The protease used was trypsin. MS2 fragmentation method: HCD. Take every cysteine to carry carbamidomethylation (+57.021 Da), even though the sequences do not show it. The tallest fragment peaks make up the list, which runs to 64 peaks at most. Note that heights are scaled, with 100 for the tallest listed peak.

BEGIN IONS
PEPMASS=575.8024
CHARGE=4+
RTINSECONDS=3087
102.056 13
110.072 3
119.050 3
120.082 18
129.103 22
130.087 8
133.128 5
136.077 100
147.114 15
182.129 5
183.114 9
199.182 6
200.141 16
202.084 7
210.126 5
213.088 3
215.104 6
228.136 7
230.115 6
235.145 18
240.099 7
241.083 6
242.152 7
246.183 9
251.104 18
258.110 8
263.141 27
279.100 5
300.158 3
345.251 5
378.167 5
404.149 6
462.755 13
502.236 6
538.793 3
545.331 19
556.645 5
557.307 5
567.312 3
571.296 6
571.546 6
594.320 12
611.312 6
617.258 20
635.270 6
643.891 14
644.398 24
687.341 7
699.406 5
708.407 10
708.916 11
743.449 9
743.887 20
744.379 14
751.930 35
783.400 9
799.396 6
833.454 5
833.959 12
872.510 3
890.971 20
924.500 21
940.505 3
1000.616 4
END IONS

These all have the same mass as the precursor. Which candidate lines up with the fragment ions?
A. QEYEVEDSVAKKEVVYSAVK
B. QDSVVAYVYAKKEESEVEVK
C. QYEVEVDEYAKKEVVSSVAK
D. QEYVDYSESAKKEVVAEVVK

D, sequence QEYVDYSESAKKEVVAEVVK. b and y ions matched to peaks: 5 for A, 2 for B, 4 for C and 16 for D.

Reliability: 99%
Annotation: 147.114 -> y1; 246.183 -> y2; 345.251 -> y3; 545.331 -> y5; 644.398 -> y6; 872.510 -> y8; 1000.616 -> y9; 643.891 -> y12^2; 708.407 -> y13^2; 751.930 -> y14^2; 833.454 -> y15^2; 890.971 -> y16^2; 594.320 -> y16^3; 940.505 -> y17^2; 258.110 -> b2; 635.270 -> b5; 129.103 -> y1-18; 130.087 -> y1-17; 699.406 -> y13-18^2; 240.099 -> b2-18; 241.083 -> b2-17; 404.149 -> b3-17; 502.236 -> b4-18; 617.258 -> b5-18; 230.115 -> a2; 571.296 -> prec-18^4; 571.546 -> prec-17^4; 200.141 -> internal-AK; 215.104 -> internal-VD; 235.145 -> internal-YV-28; 251.104 -> internal-YS; 263.141 -> internal-YV; 279.100 -> internal-DY; 300.158 -> internal-VAE; 378.167 -> internal-YVD; 102.056 -> immonium E; 136.077 -> immonium Y